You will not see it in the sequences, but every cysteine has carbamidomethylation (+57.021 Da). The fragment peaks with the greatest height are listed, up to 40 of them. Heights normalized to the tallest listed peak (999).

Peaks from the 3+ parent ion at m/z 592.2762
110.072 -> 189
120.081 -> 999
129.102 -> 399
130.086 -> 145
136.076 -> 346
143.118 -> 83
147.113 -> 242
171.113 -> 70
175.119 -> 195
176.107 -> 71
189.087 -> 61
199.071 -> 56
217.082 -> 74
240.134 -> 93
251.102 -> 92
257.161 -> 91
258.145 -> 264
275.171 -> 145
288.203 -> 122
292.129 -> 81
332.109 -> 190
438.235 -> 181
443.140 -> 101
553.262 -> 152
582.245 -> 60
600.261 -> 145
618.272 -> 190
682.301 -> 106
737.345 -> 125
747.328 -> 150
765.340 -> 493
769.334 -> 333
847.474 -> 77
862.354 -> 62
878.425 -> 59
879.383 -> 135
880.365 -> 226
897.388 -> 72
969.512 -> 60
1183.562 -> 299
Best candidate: KEGESSFLQSEDYQK
Match probability: 99%
Could also be: none in contention
Modified residues: none
Formula: C76H115N19O30
Error: +0.6 ppm
Matched intensity: 79%
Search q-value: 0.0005
Measured neutral mass: 1773.807 Da
Residues whose order the peaks leave open: K1-E2, G3-S6
Labelled peaks: 120.081 imm(F); 129.102 y1-H2O; 130.086 y1-NH3; 136.076 imm(Y); 147.113 y1; 189.087 internal ES-CO; 199.071 internal ES-H2O; 217.082 internal ES; 240.134 b2-H2O; 257.161 y2-H2O; 258.145 b2; 275.171 y2; 292.129 internal YQ; 332.109 internal SED; 438.235 y3; 553.262 y4; 600.261 b6-H2O; 618.272 b6; 682.301 y5; 737.345 a7; 747.328 b7-H2O; 765.340 b7; 769.334 y6; 878.425 b8; 879.383 y7-H2O; 880.365 y7-NH3; 897.388 y7

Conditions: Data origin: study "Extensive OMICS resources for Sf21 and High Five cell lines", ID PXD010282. The study's record names Spodoptera frugiperda and Trichoplusia ni. Conditions of this sample: strain: Sf21; material: cells; extract: tryptic peptides, high pH reversed-phase prefractionated; method: MaxQuant Andromeda peak list, HCD FTMS. Digestion enzyme: trypsin. Charge deconvolution was applied to those fragments whose charge was readable.